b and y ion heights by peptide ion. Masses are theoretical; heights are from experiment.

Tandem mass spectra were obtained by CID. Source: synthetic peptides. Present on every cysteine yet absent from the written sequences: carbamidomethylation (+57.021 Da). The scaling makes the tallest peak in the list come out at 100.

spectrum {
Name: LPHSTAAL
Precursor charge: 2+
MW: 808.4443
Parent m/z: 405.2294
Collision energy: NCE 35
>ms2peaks
132.1019 27 [y1]
203.1390 18 [y2]
211.1441 1 [b2]
274.1761 2 [y3]
339.6821 16 [b7²⁺]
348.2030 13 [b3]
375.2238 2 [y4]
435.2350 1 [b4]
462.2558 2 [y5]
536.2827 3 [b5]
599.3148 2 [y6]
607.3198 25 [b6]
678.3569 100 [b7]
696.3675 5 [y7]
}

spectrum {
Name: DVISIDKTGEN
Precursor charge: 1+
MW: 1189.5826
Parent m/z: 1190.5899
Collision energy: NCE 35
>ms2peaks
415.2187 4 [b4]
420.1725 1 [y4]
528.3028 4 [b5]
548.2675 28 [y5]
643.3297 12 [b6]
663.2944 30 [y6]
771.4247 9 [b7]
776.3785 11 [y7]
863.4105 38 [y8]
872.4724 88 [b8]
929.4938 17 [b9]
976.4946 17 [y9]
1058.5364 100 [b10]
1075.5630 32 [y10]
}

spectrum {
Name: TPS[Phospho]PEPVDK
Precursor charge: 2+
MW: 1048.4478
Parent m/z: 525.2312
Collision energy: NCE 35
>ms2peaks
199.1077 45 [b2]
262.1397 16 [y2]
294.1554 1 [y5²⁺]
342.6818 8 [y6²⁺]
361.2082 3 [y3]
366.1061 12 [b3]
426.1810 12 [y7²⁺]
458.2609 74 [y4]
463.1588 1 [b4]
474.7073 100 [y8²⁺]
587.3035 3 [y5]
592.2014 34 [b5]
684.3563 71 [y6]
689.2542 2 [b6]
788.3226 10 [b7]
851.3546 15 [y7]
903.3495 18 [b8]
948.4074 1 [y8]
}

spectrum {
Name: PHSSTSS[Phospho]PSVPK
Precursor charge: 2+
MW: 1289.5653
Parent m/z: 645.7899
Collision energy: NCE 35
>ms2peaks
235.1190 36 [b2]
244.1656 39 [y2]
322.1510 3 [b3]
343.2340 3 [y3]
391.1782 2 [y7²⁺]
409.1830 2 [b4]
430.2660 5 [y4]
431.1606 2 [b8²⁺]
474.6766 2 [b9²⁺]
510.2307 5 [b5]
524.2108 2 [b10²⁺]
527.3188 16 [y5]
528.7341 6 [y10²⁺]
572.7372 4 [b11²⁺]
597.2627 100 [b6]
764.2610 3 [b7]
781.3492 4 [y7]
861.3138 2 [b8]
882.3969 2 [y8]
948.3459 1 [b9]
969.4289 5 [y9]
1047.4143 41 [b10]
1056.4609 33 [y10]
1144.4670 1 [b11]
}

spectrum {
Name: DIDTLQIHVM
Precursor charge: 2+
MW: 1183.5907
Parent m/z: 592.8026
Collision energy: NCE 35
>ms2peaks
229.1183 20 [b2]
249.1267 6 [y2]
344.1452 15 [b3]
370.7098 1 [y6²⁺]
386.1856 51 [y3]
445.1929 31 [b4]
468.7429 4 [b8²⁺]
478.7471 16 [y8²⁺]
499.2697 48 [y4]
518.2771 18 [b9²⁺]
535.2892 5 [y9²⁺]
558.2770 36 [b5]
627.3283 74 [y5]
686.3356 26 [b6]
740.4124 36 [y6]
799.4196 46 [b7]
841.4600 45 [y7]
936.4785 15 [b8]
956.4870 100 [y8]
1035.5470 20 [b9]
}

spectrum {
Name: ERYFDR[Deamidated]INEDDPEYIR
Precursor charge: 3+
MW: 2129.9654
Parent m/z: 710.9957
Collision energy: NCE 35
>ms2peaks
225.1108 2 [b3²⁺]
226.1368 5 [y3²⁺]
288.2030 10 [y2]
290.6581 2 [y4²⁺]
298.6450 2 [b4²⁺]
339.1845 30 [y5²⁺]
396.6980 3 [y6²⁺]
434.7010 2 [b6²⁺]
449.2143 2 [b3]
451.2664 12 [y3]
454.2114 2 [y7²⁺]
491.2431 2 [b7²⁺]
518.7327 7 [y8²⁺]
548.2645 5 [b8²⁺]
575.7542 11 [y9²⁺]
580.3090 14 [y4]
596.2827 13 [b4]
612.7858 6 [b9²⁺]
632.2962 11 [y10²⁺]
670.2993 14 [b10²⁺]
677.3617 78 [y5]
727.8127 5 [b11²⁺]
768.3522 23 [y12²⁺]
776.3392 4 [b12²⁺]
792.3887 21 [y6]
840.8605 6 [b13²⁺]
841.8865 46 [y13²⁺]
868.3948 4 [b6]
907.4156 23 [y7]
922.3921 4 [b14²⁺]
923.4182 100 [y14²⁺]
981.4789 3 [b7]
1001.4687 5 [y15²⁺]
1036.4581 10 [y8]
1095.5217 2 [b8]
1150.5011 10 [y9]
1263.5852 1 [y10]
1420.6703 4 [y11]
1454.6183 1 [b11]
}

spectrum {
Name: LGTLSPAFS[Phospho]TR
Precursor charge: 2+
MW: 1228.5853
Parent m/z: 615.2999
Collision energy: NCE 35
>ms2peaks
272.1605 10 [b3]
276.1666 4 [y2]
379.6653 1 [y6²⁺]
385.2445 8 [b4]
423.1813 2 [y7²⁺]
443.1650 10 [y3]
472.2766 39 [b5]
530.2472 12 [y9²⁺]
558.7579 7 [y10²⁺]
569.3293 3 [b6]
590.2334 5 [y4]
640.3665 3 [b7]
661.2705 11 [y5]
758.3233 100 [y6]
787.4349 5 [b8]
845.3553 43 [y7]
958.4394 8 [y8]
1059.4871 1 [y9]
}

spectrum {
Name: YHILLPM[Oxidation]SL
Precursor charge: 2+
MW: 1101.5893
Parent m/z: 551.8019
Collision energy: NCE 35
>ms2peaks
219.1339 8 [y2]
301.1295 2 [b2]
414.2136 4 [b3]
442.7386 6 [b7²⁺]
463.2221 98 [y4]
486.2546 16 [b8²⁺]
527.2977 11 [b4]
576.3062 9 [y5]
640.3817 100 [b5]
689.3902 2 [y6]
737.4344 2 [b6]
884.4698 17 [b7]
971.5019 3 [b8]
}